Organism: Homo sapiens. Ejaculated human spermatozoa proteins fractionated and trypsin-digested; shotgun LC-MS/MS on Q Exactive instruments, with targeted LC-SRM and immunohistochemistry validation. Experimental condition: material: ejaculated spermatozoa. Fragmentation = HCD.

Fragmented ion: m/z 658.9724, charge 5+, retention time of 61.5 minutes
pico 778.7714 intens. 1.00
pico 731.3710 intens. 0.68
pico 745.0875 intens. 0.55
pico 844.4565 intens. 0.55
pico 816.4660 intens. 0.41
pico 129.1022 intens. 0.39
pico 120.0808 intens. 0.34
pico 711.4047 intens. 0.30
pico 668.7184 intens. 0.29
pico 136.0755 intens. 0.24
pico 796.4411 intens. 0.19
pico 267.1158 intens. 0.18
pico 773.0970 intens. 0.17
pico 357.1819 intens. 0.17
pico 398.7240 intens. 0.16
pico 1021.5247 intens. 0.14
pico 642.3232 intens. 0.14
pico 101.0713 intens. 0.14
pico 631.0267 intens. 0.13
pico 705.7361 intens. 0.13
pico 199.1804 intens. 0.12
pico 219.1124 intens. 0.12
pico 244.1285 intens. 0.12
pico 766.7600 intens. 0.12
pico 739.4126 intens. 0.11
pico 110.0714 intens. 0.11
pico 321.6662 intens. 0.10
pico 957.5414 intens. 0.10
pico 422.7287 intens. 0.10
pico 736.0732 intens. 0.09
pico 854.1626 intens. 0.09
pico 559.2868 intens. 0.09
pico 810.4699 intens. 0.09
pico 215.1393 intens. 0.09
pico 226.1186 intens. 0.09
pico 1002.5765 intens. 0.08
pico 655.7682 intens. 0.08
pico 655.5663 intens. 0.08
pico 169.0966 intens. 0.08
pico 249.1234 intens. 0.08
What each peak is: y6 (796.4411) | y6^2 (398.7240) | y15^3 (631.0267) | y16^2 (1002.5765) | y16^3 (668.7184) | y17^3 (711.4047) | y18^3 (745.0875) | y19^3 (778.7714) | y20^3 (816.4660) | y21^3 (854.1626) | b2 (244.1285) | b5 (559.2868) | b7 (731.3710) | b8 (844.4565) | b8^2 (422.7287) | b9 (957.5414) | y1-H2O (129.1022) | b2-H2O (226.1186) | b6-H2O (642.3232) | b6-H2O^2 (321.6662) | b7-H2O^2 (357.1819) | precursor-NH3^5 (655.5663) | int PA (169.0966) | int LT (215.1393) | int AF (219.1124) | int FT (249.1234) | imm Q (101.0713) | imm H (110.0714) | imm F (120.0808) | precursor-NH3^5 13C (655.7682)
Shortlist:
- KDPAFTALLTTQLQVQREIVNKHNELRK (confidence 0.90)
Modifications: none
Molecular formula: C145H244N44O43
Calculated mass: 3289.8259 Da
Mass error: -0.1 ppm
Matched intensity: 83%
Bonds covered: 10 of 27
From protein: Cysteine-rich secretory protein 2 (CRISP2, P16562)
Location: 22-49
Neutral mass: 3289.826 Da
Residues whose order the peaks leave open: K1-D2, P3-F5, T6-A7, Q14-K22, H23-K28